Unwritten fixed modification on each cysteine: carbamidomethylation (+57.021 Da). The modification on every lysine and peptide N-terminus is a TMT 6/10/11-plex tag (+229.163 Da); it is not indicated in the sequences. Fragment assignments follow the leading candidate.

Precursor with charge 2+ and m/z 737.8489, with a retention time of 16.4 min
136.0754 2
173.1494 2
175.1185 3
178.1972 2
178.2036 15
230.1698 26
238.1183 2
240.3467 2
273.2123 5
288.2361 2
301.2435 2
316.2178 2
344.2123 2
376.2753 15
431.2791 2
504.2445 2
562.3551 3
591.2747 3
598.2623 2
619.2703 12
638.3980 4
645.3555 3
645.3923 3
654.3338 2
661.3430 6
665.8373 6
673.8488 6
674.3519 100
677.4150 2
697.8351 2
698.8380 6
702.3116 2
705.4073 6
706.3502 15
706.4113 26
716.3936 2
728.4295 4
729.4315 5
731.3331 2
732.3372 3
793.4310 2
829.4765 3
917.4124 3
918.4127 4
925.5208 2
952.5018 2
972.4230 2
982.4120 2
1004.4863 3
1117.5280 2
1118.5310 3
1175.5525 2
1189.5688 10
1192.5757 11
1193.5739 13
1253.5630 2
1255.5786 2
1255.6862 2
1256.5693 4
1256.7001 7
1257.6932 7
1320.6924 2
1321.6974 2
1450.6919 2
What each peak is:
376.2753 y1
562.3551 y2
344.2123 b1
504.2445 b2
619.2703 b3
645.3923 y3-CH4SO
702.3116 b4-CH4SO
316.2178 a1
591.2747 a3
230.1698 tag ion
Best candidate: NCDM[Oxidation]M[Oxidation]WK
Probability: 90%
Modifications: oxidation on M4 and oxidation on M5
Monoisotopic mass: 1473.6820 Da
Precursor error: +0.8 ppm
Intensity explained: 18%
Bonds covered: 5 of 6
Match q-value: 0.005
Source protein: Dihydropteridine reductase (Qdpr, Q8BVI4)
Protein's organism: Mus musculus
Precursor neutral mass: 1473.683 Da
Order not fixed by the main ion series: none

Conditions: Source organism: Mus musculus. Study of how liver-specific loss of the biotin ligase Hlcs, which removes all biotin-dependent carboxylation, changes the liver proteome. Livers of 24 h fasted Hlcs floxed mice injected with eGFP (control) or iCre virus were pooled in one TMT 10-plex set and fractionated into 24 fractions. Conditions of this sample: run type: fraction series; material: liver; genotype: Hlcs floxed; time: 24 h fasted; tmt mix: eGFP-injected control and iCre-injected Hlcs liver knockout; fraction: 1. Digestion protease: trypsin. The instrument was Orbitrap Fusion Lumos, and the fragmentation method was HCD.